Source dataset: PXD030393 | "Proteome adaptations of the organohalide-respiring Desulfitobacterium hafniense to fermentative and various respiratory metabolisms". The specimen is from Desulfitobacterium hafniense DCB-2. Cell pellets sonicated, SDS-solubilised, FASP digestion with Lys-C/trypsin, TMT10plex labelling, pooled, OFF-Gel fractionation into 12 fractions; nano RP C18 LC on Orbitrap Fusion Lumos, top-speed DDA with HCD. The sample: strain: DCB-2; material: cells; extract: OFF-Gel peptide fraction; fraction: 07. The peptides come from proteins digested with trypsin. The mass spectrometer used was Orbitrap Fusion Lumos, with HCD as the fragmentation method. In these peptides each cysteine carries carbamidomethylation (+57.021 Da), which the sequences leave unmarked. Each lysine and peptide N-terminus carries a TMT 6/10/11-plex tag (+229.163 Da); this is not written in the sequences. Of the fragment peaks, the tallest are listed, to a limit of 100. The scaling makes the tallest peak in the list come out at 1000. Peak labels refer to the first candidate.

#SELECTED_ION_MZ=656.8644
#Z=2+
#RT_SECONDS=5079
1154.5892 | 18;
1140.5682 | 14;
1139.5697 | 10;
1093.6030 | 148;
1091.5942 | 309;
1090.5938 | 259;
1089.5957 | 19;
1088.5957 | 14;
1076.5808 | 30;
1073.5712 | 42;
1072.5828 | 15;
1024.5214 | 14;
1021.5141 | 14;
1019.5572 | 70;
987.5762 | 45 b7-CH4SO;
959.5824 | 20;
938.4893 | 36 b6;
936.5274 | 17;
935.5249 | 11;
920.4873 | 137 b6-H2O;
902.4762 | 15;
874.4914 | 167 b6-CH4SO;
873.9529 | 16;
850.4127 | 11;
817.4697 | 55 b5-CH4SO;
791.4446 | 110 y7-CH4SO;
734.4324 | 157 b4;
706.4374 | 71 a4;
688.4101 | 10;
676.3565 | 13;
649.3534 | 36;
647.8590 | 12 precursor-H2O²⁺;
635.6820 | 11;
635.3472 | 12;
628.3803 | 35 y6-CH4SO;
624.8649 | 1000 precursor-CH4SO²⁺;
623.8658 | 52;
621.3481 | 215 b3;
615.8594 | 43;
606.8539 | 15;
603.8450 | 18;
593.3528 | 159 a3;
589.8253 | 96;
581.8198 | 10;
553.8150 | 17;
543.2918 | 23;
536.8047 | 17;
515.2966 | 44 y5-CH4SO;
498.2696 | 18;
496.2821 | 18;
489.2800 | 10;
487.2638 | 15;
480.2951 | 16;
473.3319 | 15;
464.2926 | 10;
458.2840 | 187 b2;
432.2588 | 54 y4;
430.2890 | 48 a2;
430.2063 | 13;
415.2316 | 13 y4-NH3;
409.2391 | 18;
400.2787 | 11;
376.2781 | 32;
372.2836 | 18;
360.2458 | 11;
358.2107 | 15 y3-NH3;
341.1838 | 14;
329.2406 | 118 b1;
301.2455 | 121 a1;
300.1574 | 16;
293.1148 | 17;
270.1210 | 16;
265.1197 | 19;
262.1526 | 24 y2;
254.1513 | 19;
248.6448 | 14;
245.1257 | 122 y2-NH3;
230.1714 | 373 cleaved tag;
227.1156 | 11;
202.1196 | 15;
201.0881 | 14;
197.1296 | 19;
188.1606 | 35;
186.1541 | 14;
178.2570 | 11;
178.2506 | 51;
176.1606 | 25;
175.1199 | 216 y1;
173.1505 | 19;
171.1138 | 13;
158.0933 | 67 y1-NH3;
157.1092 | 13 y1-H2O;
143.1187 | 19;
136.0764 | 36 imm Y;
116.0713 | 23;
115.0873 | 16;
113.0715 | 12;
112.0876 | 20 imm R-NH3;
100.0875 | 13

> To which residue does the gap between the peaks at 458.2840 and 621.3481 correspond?
The distance between the peaks is 163.0641, which fits the residue mass of tyrosine (Y), 163.0633.

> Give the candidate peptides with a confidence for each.
- VEYLM[Oxidation]GLSR (0.99)

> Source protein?
Tryptophan--tRNA ligase (trpS, B8FS34), residues 321 to 329.

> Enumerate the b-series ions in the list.
b1, b2, b3, b4 and b6.

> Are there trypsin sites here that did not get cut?
None present.